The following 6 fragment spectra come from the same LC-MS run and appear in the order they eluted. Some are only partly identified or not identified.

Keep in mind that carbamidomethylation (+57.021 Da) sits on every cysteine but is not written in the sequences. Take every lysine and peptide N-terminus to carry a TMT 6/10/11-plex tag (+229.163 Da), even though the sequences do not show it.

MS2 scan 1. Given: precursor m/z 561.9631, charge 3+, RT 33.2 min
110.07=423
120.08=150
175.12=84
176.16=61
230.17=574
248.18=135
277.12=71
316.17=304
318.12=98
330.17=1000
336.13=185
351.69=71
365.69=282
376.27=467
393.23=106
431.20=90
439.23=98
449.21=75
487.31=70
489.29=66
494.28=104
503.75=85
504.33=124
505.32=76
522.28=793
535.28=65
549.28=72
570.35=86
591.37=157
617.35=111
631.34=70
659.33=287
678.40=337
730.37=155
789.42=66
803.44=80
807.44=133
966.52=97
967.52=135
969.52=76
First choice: YEHAFESSQK (99%)
Labelled peaks: 376.27 y1, 504.33 y2, 591.37 y3, 678.40 y4, 807.44 y5, 393.23 b1, 522.28 b2, 659.33 b3, 330.17 b3++, 730.37 b4, 365.69 b4++, 503.75 b6++, 487.31 y2-NH3, 789.42 y5-H2O, 494.28 a2, 631.34 a3, 277.12 internal FE, 110.07 immonium H, 120.08 immonium F, 230.17 whole tag

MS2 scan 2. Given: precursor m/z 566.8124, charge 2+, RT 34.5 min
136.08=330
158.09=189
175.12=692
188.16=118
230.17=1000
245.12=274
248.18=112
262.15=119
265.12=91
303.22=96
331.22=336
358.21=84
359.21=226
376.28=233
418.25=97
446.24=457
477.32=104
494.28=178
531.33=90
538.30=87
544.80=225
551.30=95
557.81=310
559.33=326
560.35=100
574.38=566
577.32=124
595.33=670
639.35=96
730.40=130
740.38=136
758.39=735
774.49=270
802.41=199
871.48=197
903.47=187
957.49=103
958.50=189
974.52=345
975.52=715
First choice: TYTYISR (99%)
Labelled peaks: 175.12 y1, 262.15 y2, 538.30 y4, 639.35 y5, 802.41 y6, 331.22 b1, 494.28 b2, 595.33 b3, 758.39 b4, 871.48 b5, 158.09 y1-NH3, 245.12 y2-NH3, 358.21 y3-NH3, 577.32 b3-H2O, 740.38 b4-H2O, 303.22 a1, 730.40 a4, 557.81 parent-H2O++, 265.12 internal YT, 136.08 immonium Y, 230.17 whole tag

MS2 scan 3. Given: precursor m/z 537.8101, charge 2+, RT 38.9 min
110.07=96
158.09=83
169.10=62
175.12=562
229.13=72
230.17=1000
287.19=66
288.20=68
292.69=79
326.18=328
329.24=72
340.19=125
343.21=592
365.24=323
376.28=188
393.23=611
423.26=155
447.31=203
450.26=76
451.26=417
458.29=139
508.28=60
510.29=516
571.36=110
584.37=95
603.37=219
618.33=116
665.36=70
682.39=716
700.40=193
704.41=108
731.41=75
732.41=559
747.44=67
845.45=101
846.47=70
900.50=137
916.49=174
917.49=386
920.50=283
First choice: YPLEPAR (80%)
Labelled peaks: 175.12 y1, 343.21 y3, 682.39 y6, 393.23 b1, 603.37 b3, 732.41 b4, 900.50 b6, 158.09 y1-NH3, 229.13 y2-NH3, 326.18 y3-NH3, 665.36 y6-NH3, 365.24 a1, 704.41 a4, 169.10 internal PA, 340.19 internal PLE, 508.28 internal PLEPA, 230.17 whole tag

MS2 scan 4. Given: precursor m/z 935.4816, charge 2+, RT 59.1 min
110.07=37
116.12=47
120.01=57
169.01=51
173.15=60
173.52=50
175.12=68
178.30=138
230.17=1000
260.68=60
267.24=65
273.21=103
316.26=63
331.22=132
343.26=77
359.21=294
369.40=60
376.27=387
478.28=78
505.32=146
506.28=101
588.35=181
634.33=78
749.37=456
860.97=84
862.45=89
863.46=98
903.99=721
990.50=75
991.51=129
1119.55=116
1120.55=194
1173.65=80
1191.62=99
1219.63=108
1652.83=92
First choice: EFQDLQEVM(ox)EK (99%)
Labelled peaks: 376.27 y1, 505.32 y2, 359.21 b1, 506.28 b2, 634.33 b3, 749.37 b4, 862.45 b5, 990.50 b6, 1119.55 b7, 588.35 y3-CH4SO, 991.51 y6-NH3, 331.22 a1, 478.28 a2, 230.17 whole tag, 863.46 b5 isotope

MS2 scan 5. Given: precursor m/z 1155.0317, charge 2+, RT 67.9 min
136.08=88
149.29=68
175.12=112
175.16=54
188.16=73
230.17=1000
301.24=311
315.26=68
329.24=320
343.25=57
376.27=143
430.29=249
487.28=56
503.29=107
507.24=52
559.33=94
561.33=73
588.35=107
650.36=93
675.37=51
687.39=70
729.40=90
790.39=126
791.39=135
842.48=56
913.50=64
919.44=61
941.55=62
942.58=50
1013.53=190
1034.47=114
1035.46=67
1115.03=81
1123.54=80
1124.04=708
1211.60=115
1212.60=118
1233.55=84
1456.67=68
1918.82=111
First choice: VTMNDEDM(ox)DTYVFAVGTR (99%)
Labelled peaks: 175.12 y1, 503.29 y5, 650.36 y6, 1013.53 y9, 329.24 b1, 430.29 b2, 561.33 b3, 675.37 b4, 790.39 b5, 919.44 b6, 1034.47 b7, 1211.60 y11-CH4SO, 301.24 a1, 136.08 immonium Y, 230.17 whole tag

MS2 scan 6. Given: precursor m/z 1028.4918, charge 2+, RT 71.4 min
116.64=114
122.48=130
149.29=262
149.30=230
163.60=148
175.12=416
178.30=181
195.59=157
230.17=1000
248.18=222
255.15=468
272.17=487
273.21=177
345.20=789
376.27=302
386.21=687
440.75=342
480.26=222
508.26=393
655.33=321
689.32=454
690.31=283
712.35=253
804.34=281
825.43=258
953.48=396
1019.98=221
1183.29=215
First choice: DYFGLQLADDSTDNPR (99%)
Labelled peaks: 175.12 y1, 272.17 y2, 386.21 y3, 689.32 y6, 804.34 y7, 345.20 b1, 508.26 b2, 655.33 b3, 712.35 b4, 825.43 b5, 953.48 b6, 255.15 y2-NH3, 1019.98 parent-NH3++, 230.17 whole tag

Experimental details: Species in the dataset: Homo sapiens and Mus musculus. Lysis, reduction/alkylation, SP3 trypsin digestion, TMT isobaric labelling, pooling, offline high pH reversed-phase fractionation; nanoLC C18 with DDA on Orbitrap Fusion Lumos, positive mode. Proteins were subjected to digestion with trypsin. Fragmentation by HCD.